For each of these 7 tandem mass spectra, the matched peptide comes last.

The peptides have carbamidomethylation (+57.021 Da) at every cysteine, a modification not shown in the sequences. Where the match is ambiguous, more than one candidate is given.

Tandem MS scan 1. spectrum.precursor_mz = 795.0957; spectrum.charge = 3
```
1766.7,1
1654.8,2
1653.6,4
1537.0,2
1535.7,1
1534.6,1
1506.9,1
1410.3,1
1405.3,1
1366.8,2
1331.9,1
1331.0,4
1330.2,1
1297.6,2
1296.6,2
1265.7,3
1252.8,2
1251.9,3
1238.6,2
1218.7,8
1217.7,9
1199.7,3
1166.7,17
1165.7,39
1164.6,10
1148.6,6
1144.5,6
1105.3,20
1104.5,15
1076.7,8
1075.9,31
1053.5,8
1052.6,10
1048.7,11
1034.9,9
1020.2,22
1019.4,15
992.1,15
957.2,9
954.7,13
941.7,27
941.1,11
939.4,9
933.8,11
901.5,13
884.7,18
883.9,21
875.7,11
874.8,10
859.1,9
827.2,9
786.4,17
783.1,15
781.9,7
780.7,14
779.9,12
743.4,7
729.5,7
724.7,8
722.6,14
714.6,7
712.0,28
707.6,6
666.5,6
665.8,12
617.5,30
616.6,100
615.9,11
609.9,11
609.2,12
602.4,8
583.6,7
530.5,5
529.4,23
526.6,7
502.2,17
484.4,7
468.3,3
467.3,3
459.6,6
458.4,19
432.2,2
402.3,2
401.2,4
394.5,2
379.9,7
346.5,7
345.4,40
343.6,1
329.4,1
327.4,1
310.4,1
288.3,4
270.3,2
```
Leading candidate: MTPATPLNLLISNDDGISALGIR at M+1
P(correct): 99%
Bonds covered: 16 of 22
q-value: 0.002
Order taken from the database: M1-T2, P3-A4, P6-L9, S12-N13
Fragment annotation: y2 (288.3) | y3 (345.4) | y4 (458.4) | y5 (529.4) | y6 (616.6) | y7 (729.5) | y8 (786.4) | y9 (901.5) | y12 (1217.7) | y12++ (609.2) | y13++ (665.8) | y14++ (722.6) | y18++ (941.1) | y21++ (1075.9) | b4 (401.2) | b5 (502.2) | b9 (939.4) | b10 (1052.6) | b11 (1165.7) | b11++ (583.6) | b13 (1366.8) | b22++ (1104.5) | y2-H2O (270.3) | y12-H2O (1199.7) | b11-NH3 (1148.6) | y16-H2O++ or b16++ (827.2) | b17++ or y17-H2O++ (883.9) | y4 M+1 (459.6) | y5 M+1 (530.5) | y6 M+1 (617.5) | b10 M+1 (1053.5) | b11 M+1 (1166.7) | y12 M+1 (1218.7)

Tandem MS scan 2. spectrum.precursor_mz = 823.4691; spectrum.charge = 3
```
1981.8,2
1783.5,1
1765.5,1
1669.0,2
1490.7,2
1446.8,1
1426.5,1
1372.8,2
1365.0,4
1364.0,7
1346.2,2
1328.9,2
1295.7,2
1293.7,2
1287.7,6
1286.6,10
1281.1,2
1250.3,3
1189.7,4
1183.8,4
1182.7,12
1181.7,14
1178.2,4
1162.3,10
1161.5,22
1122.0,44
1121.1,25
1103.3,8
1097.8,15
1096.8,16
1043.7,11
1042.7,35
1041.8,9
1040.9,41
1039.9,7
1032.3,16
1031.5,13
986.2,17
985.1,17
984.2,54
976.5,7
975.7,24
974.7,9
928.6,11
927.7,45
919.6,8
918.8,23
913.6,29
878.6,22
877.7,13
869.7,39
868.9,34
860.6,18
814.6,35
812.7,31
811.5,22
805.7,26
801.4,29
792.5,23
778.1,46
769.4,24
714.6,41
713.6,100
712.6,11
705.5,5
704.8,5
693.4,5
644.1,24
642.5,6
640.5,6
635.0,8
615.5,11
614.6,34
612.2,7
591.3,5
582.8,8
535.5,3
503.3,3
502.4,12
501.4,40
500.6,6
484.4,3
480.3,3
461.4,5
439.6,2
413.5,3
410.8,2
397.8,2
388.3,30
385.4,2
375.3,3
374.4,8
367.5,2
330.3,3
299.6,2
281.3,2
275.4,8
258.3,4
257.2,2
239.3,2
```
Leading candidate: LLGTIDRPNSNPFESIVLLIQK at M+1
P(correct): 90%
Bonds covered: 11 of 21
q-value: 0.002
Order taken from the database: G3-P8, N9-N11, S15-V17
Fragment annotation: y2 (275.4) | y3 (388.3) | y4 (501.4) | y5 (614.6) | y8 (913.6) | y9 (1042.7) | y10 (1189.7) | y11++ (644.1) | y14++ (801.4) | y20++ (1121.1) | b11 (1181.7) | b11++ (591.3) | b14++ (778.1) | b17++ (927.7) | b18++ (984.2) | b19++ (1040.9) | b21++ (1161.5) | y2-H2O (257.2) | y4-NH3 (484.4) | y11-H2O++ (635.0) | y14-H2O++ (792.5) | b5-H2O (480.3) | b15-H2O++ (812.7) | y6 or b13++ (713.6) | y4 M+1 (502.4) | y5 M+1 (615.5) | y9 M+1 (1043.7) | b11 M+1 (1182.7)

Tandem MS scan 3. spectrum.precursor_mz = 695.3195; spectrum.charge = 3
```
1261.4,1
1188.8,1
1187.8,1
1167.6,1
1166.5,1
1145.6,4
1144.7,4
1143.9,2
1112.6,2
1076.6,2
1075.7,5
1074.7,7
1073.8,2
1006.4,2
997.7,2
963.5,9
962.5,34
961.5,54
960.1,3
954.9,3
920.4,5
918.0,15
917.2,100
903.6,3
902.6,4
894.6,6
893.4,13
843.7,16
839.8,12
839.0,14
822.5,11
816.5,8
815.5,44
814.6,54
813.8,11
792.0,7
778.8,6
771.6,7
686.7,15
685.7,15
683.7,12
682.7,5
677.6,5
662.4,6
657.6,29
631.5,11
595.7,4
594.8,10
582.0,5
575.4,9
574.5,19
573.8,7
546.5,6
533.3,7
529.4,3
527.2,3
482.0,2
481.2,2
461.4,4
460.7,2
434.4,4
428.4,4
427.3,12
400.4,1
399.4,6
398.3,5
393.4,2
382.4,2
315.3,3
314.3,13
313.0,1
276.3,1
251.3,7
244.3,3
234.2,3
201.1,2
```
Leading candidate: IHFEFDKCIACEVCVR at M+1
P(correct): 90%
Bonds covered: 11 of 15
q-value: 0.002
Order taken from the database: F5-K7, C14-R16
Fragment annotation: y3 (434.4) | y4 (533.3) | y5 (662.4) | y6 (822.5) | y7 (893.4) | y8 (1006.4) | y9 (1166.5) | y12++ (778.8) | y13++ (843.7) | y14++ (917.2) | y15+++ (657.6) | b2 (251.3) | b3 (398.3) | b4 (527.2) | b10++ (631.5) | y7 M+1 (894.6)

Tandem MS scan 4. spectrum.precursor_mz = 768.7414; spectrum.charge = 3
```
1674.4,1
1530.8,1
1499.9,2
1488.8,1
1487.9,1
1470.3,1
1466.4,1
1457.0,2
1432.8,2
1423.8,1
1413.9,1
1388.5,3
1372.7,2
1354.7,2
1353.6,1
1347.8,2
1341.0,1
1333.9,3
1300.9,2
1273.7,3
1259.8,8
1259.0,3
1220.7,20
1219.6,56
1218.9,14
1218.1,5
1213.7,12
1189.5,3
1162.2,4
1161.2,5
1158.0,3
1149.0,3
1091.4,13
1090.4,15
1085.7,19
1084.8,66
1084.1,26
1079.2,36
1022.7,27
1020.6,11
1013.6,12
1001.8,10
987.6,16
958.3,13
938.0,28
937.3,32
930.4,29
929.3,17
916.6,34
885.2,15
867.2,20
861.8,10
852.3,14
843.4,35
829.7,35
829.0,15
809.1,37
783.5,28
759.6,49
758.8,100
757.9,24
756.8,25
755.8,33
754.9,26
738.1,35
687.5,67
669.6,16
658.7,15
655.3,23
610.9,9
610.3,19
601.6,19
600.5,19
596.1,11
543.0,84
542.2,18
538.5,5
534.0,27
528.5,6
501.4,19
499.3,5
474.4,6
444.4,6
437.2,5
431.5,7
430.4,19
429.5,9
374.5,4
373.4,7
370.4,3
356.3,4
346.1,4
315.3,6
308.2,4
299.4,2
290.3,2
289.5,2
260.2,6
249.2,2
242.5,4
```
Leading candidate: LLAGEEGIFCEPASAASVAGLLK at M+1
P(correct): 90%
Bonds covered: 14 of 22
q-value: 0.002
Order taken from the database: L1-I8
Fragment annotation: y2 (260.2) | y3 (373.4) | y4 (430.4) | y5 (501.4) | y6 (600.5) | y7 (687.5) | y9 (829.7) | y10 (916.6) | y11 (987.6) | y12 (1084.8) | y12++ (543.0) | y13 (1213.7) | b8 (783.5) | b9 (930.4) | b11 (1219.6) | b11++ (610.3) | b12++ (658.7) | b14++ (738.1) | b16++ (809.1) | b17++ (852.3) | b19++ (937.3) | b21++ (1022.7) | b22++ (1079.2) | y3-NH3 (356.3) | y7-H2O (669.6) | y12-H2O++ (534.0) | b11-H2O++ (601.6) | b17-H2O++ (843.4) | b21-H2O++ (1013.6) | y4 M+1 (431.5) | y12 M+1 (1085.7) | b11 M+1 (1220.7)

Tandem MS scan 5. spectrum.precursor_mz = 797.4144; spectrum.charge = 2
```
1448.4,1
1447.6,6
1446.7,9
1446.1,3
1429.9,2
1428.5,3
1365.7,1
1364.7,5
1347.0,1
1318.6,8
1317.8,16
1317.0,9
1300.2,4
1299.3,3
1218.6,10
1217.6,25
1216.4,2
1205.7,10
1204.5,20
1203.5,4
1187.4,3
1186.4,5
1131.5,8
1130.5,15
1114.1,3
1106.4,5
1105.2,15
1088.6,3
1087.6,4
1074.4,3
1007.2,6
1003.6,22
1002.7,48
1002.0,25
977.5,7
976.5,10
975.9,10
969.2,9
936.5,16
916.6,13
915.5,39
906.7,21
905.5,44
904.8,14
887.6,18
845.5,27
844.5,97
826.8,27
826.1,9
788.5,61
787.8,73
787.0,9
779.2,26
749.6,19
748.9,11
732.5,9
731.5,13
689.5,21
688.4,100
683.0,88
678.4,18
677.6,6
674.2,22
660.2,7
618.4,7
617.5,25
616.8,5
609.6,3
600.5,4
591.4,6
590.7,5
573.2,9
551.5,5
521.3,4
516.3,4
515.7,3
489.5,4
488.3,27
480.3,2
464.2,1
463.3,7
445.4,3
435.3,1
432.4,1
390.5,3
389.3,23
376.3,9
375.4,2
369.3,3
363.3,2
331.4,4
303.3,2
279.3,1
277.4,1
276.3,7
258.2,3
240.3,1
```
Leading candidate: DIFSQSAGVAEVIEK at M+1
P(correct): 99%
Bonds covered: 12 of 14
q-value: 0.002
Order taken from the database: D1-I2, G8-V9
Fragment annotation: y2 (276.3) | y3 (389.3) | y4 (488.3) | y5 (617.5) | y6 (688.4) | y8 (844.5) | y9 (915.5) | y10 (1002.7) | y11 (1130.5) | y12 (1217.6) | y12++ (609.6) | y13 (1364.7) | y13++ (683.0) | b3 (376.3) | b4 (463.3) | b5 (591.4) | b6 (678.4) | b7 (749.6) | b9 (905.5) | b10 (976.5) | b12 (1204.5) | b13 (1317.8) | b14 (1446.7) | y2-H2O (258.2) | b4-H2O (445.4) | b5-H2O (573.2) | b6-H2O (660.2) | b7-H2O (731.5) | b9-H2O (887.6) | b11-H2O (1087.6) | p-H2O++ (787.8) | y3 M+1 (390.5) | b4 M+1 (464.2) | y4 M+1 (489.5) | y5 M+1 (618.4) | y6 M+1 (689.5) | y8 M+1 (845.5) | b9 M+1 (906.7) | y9 M+1 (916.6) | b10 M+1 (977.5) | y10 M+1 (1003.6) | y11 M+1 (1131.5) | b12 M+1 (1205.7) | y12 M+1 (1218.6) | b13 M+1 (1318.6) | y13 M+1 (1365.7) | b14 M+1 (1447.6)

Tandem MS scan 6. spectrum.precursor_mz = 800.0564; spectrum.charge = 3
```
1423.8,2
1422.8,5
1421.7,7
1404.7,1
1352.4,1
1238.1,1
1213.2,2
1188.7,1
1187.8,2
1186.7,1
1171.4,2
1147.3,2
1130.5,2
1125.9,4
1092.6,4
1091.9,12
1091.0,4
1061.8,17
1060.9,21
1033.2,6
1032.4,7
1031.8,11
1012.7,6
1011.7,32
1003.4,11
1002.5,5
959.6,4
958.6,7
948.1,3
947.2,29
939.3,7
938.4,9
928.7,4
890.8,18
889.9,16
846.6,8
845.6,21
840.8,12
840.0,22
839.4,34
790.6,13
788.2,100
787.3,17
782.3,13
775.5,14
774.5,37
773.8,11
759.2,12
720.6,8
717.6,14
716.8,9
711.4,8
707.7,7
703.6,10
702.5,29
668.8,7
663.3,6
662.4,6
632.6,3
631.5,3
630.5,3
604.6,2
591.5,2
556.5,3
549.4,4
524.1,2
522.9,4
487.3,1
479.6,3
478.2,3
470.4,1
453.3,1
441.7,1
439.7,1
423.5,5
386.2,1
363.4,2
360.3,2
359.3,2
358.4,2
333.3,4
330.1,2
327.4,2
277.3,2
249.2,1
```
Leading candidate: EFVENTPWAHLDIAGPAWSEK at M+1
P(correct): 99%
Bonds covered: 9 of 20
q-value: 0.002
Order taken from the database: E1-V3, N5-T6, P7-A9, H10-D12, P16-A17, W18-K21
Fragment annotation: y4 (549.4) | y6 (717.6) | y7 (774.5) | y8 (845.6) | y8++ (423.5) | y9 (958.6) | y12++ (662.4) | y15++ (839.4) | y17++ (947.2) | y18++ (1011.7) | y14-H2O++ (782.3) | y17-H2O++ (938.4) | b6-H2O (702.5) | b12-H2O (1421.7) | a5 (591.5) | b16++ or y16++ (889.9) | b6-H2O M+1 (703.6) | y7 M+1 (775.5) | y8 M+1 (846.6) | y9 M+1 (959.6)

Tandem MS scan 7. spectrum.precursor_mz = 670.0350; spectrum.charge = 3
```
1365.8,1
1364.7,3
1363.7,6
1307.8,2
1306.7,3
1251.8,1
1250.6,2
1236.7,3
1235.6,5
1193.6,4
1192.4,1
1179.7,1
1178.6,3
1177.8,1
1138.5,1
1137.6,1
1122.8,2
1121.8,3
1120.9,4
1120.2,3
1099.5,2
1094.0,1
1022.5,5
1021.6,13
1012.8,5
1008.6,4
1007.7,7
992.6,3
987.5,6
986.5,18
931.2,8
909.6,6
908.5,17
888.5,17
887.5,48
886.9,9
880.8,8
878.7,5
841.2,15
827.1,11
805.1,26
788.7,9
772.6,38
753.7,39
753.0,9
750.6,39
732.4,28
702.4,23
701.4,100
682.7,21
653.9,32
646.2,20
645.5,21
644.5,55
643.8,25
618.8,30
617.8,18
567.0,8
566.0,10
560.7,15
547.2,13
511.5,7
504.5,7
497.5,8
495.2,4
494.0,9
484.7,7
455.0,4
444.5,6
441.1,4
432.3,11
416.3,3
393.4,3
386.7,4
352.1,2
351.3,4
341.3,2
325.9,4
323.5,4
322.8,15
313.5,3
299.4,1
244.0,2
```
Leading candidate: IKGDGPLGGLLVDAGPDGTVR at M+1
P(correct): 99%
Bonds covered: 8 of 20
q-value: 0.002
Order taken from the database: I1-L10, G18-R21
Fragment annotation: y4 (432.3) | y5 (547.2) | y6 (644.5) | y6++ (322.8) | y7 (701.4) | y7++ (351.3) | y8 (772.6) | y8++ (386.7) | y9 (887.5) | y10 (986.5) | y10++ (494.0) | y11 (1099.5) | b10 (908.5) | b10++ (455.0) | b11 (1021.6) | b11++ (511.5) | b12++ (560.7) | b13 (1235.6) | b13++ (618.8) | b14 (1306.7) | b14++ (653.9) | b15 (1363.7) | b15++ (682.7) | b17++ or y17-H2O++ (788.7) | y6 M+1 (645.5) | y7 M+1 (702.4) | y9 M+1 (888.5) | b10 M+1 (909.6) | y10 M+1 (987.5) | b11 M+1 (1022.5) | b13 M+1 (1236.7) | b14 M+1 (1307.8) | b15 M+1 (1364.7)

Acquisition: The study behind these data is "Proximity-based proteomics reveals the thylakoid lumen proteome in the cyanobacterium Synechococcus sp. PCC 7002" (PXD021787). The study covers Synechococcus sp. and Picosynechococcus sp. PCC 7002. Protease used: trypsin. Tandem mass spectra were obtained on Q Exactive HF-X. Fragment tolerance: 0.5 m/z.